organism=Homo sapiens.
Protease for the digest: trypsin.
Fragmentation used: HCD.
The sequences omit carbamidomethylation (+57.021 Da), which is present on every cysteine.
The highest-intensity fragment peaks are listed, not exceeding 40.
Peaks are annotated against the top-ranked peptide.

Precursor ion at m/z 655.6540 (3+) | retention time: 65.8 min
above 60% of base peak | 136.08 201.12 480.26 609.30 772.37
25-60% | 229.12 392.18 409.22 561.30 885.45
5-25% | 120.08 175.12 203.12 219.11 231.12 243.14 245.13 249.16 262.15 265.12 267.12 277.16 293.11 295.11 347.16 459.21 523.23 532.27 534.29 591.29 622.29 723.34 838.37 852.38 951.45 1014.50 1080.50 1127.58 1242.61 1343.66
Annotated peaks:
| m/z | ion |
|---|---|
| 175.12 | y1 |
| 262.15 | y2 |
| 409.22 | y3 |
| 480.26 | y4 |
| 609.30 | y5 |
| 772.37 | y6 |
| 885.45 | y7 |
| 1014.50 | y8 |
| 1127.58 | y9 |
| 1242.61 | y10 |
| 1343.66 | y11 |
| 229.12 | b2 |
| 392.18 | b3 |
| 523.23 | b4 |
| 622.29 | b5 |
| 723.34 | b6 |
| 838.37 | b7 |
| 951.45 | b8 |
| 1080.50 | b9 |
| 245.13 | y2-NH3 |
| 591.29 | y5-H2O |
| 201.12 | a2 |
| 203.12 | internal-MV-CO |
| 219.11 | internal-AF |
| 231.12 | internal-MV |
| 243.14 | internal-LE |
| 249.16 | internal-LY-CO |
| 265.12 | internal-YE-CO |
| 267.12 | internal-YM-CO |
| 277.16 | internal-LY |
| 293.11 | internal-YE |
| 295.11 | internal-YM |
| 459.21 | internal-TDLE |
| 120.08 | immonium F |
| 136.08 | immonium Y |
Best candidate: DLYMVTDLELYEAFSR, very high, 99%
PTMs: none
Formula: C89H133N19O29S
Share of listed intensity explained: 92%
Protein: Dihydropyrimidinase (DPYS, Q14117)
Organism: Homo sapiens
Measured neutral mass: 1963.940 Da